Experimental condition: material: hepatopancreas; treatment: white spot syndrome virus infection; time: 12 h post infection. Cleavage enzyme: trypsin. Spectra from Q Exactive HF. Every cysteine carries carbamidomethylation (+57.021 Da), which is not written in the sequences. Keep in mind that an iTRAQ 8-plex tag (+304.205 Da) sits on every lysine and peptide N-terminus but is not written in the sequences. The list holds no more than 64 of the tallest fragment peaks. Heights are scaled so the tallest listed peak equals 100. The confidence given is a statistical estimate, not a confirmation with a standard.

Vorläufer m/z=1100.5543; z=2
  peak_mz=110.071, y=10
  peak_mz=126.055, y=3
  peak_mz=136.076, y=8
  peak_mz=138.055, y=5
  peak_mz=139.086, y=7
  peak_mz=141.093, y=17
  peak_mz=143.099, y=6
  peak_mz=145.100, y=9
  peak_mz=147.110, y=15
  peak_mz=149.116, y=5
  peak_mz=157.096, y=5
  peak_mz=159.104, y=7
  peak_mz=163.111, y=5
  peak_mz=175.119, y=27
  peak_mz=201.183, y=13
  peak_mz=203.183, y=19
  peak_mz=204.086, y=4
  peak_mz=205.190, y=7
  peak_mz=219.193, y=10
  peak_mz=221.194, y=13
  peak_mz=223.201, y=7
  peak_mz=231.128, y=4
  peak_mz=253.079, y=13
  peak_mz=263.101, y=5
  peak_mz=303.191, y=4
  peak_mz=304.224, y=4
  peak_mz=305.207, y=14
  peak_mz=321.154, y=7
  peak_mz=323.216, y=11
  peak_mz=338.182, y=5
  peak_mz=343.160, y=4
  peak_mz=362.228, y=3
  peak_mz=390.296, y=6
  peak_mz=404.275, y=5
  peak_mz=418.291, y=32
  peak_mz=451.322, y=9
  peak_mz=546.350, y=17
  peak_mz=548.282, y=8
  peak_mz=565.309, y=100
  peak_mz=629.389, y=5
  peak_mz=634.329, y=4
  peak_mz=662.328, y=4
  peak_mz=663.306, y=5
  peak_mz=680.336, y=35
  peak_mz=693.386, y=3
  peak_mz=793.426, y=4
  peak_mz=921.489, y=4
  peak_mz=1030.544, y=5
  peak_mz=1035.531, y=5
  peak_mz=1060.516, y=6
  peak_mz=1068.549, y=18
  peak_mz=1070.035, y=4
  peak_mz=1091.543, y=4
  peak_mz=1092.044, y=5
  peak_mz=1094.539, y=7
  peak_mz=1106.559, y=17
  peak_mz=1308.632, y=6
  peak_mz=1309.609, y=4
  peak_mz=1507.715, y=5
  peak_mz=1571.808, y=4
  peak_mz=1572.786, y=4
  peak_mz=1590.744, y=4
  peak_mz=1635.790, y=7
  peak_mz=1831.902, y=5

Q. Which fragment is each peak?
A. 136.076 (Y immonium), 175.119 (y1), 321.154 (y2-NH3), 338.182 (y2), 343.160 (internal IN[Deamidated]N), 390.296 (a1), 418.291 (b1), 546.350 (b2), 548.282 (y4-NH3), 565.309 (y4), 629.389 (b3-CH4SO), 663.306 (y5-NH3), 680.336 (y5), 693.386 (b3), 793.426 (y6), 921.489 (y7), 1030.544 (b7-CH4SO), 1035.531 (y8), 1068.549 (prec-CH4SO++), 1091.543 (prec-H2O++), 1092.044 (prec-NH3++), 1094.539 (b7), 1106.559 (y9), 1308.632 (y11), 1507.715 (y13), 1590.744 (y14-CH4SO), 1635.790 (b12)

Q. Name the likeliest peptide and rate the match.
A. LQM[Oxidation]AQSDANQIN[Deamidated]NLYR (0.99)

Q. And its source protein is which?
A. Metalloendopeptidase (C7M84_020533, A0A3R7P5D9), residues 236 to 251; number of other genes with the same peptide: 1.